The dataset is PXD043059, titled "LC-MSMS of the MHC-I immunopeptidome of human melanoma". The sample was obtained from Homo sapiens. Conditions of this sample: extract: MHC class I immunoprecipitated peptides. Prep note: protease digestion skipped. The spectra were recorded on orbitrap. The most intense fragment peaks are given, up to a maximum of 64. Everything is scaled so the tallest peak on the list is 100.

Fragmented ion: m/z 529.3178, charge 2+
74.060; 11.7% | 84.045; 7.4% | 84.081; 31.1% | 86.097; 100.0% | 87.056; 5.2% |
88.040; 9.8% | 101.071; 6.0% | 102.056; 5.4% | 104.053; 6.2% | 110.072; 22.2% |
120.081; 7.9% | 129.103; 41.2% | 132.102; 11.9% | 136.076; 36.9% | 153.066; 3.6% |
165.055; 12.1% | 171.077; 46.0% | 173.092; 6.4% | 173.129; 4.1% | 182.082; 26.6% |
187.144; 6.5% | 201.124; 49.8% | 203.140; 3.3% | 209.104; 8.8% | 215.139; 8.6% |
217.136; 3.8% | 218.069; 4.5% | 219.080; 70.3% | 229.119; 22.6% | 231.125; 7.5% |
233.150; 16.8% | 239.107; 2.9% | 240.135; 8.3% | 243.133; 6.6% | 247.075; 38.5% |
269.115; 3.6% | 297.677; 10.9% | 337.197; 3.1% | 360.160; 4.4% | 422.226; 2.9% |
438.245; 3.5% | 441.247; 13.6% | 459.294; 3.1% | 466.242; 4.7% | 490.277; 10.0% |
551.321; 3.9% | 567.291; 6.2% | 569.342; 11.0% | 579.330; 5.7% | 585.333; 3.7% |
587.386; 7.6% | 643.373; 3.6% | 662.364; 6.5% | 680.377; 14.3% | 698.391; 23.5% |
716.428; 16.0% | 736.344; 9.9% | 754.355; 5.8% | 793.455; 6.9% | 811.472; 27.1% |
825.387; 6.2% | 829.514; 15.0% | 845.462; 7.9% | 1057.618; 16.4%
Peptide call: DLLEKKQAL
ID confidence: near certain
Modified residues: none
Chemical formula: C47H84N12O15
Calculated monoisotopic mass: 1056.6179 Da
Mass error: +3.0 ppm
Explained intensity: 32%
Source protein: Protein kinase C zeta type (PRKCZ, Q05513)
Precursor neutral mass: 1056.621 Da
What each peak is: 132.102 [y1+] | 203.140 [y2+] | 459.294 [y4+] | 587.386 [y5+] | 716.428 [y6+] | 829.514 [y7+] | 229.119 [b2+] | 88.040 [a1+] | 201.124 [a2+] | 84.045 [imm(E-H2O)] | 84.081 [imm(K-NH3)] | 86.097 [imm(L/I)] | 101.071 [imm(Q)] | 102.056 [imm(E)]
Looks chimeric with: DMLEKHATL, charge 2, m/z 529.27; its peaks: 233.150 [y2+] | 247.075 [b2+] | 360.160 [b3+] | 441.247 [y4+] | 569.342 [y5+] | 754.355 [b6+] | 811.472 [y7+] | 825.387 [b7+]